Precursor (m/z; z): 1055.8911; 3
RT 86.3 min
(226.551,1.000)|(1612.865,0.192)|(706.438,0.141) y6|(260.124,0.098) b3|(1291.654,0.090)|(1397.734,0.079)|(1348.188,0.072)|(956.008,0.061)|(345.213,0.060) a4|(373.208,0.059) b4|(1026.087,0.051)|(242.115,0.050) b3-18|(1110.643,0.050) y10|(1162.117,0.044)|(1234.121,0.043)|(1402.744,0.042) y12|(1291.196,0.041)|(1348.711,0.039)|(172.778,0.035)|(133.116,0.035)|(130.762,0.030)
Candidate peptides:
#1 TTGIVLDSGDGVTHTVPIYEGFSLPHAILR, toss-up, 60%
#2 anything else, toss-up, 40%

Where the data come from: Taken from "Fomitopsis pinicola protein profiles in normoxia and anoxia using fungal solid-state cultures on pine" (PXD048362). Organism(s): Fomitopsis pinicola. Digestion was done with trypsin. Instrument = Orbitrap Exploris 480.